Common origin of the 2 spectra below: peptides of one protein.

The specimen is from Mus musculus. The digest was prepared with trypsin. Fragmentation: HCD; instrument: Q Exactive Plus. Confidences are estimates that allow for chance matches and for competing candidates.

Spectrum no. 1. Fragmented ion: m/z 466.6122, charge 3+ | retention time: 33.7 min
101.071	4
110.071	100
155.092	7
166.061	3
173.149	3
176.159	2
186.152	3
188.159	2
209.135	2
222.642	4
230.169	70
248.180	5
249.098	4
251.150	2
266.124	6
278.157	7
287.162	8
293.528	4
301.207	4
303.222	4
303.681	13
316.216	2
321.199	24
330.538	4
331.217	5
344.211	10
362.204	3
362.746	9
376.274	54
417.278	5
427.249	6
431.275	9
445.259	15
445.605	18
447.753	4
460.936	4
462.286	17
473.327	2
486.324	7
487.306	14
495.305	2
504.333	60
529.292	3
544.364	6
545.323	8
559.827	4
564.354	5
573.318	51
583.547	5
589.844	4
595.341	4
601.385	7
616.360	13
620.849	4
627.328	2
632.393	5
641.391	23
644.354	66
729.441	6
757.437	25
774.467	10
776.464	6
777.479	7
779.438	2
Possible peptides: {"[TMT6plex]-NTQAIHQK[TMT6plex]": "99%"}
Explained peaks:
101.07	immonium Q
110.07	immonium H
230.17	cleaved tag
251.15	int(IH)
266.12	int(HQ)
316.22	a1+
321.20	y3++
344.21	b1+
376.27	y1+
427.25	b2-H2O+
445.26	b2+
447.75	b6++
460.94	p-NH3+++
486.32	y2-H2O+
487.31	y2-NH3+
504.33	y2+
545.32	a3+
573.32	b3+
616.36	a4+
627.33	b4-NH3+
641.39	y3+
644.35	b4+
729.44	a5+
757.44	b5+

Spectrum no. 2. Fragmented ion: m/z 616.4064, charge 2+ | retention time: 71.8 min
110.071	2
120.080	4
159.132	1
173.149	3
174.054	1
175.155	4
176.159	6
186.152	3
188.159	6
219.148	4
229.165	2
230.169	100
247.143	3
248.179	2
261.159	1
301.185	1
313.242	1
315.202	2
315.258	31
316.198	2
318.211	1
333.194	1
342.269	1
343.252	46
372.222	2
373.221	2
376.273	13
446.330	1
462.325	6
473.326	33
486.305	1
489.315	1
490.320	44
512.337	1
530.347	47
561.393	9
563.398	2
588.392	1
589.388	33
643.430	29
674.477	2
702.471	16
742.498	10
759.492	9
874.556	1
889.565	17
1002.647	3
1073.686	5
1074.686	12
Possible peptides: {"[TMT6plex]-IFVLGPK[TMT6plex]": "90%"}
Explained peaks:
120.08	immonium F
219.15	int(FV-CO)
230.17	cleaved tag
247.14	int(FV)
315.26	a1+
343.25	b1+
376.27	y1+
462.33	a2+
473.33	y2+
490.32	b2+
512.34	y3-H2O+
530.35	y3+
561.39	a3+
589.39	b3+
643.43	y4+
674.48	a4+
702.47	b4+
742.50	y5+
759.49	b5+
889.57	y6+

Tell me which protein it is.
Elongation factor-like GTPase 1 (Efl1, Q8C0D5).

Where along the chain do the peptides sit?
IFVLGPK (522-528), NTQAIHQK (788-795).

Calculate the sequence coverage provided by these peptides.
The coverage comes to 15 of 1127 residues, or 1%.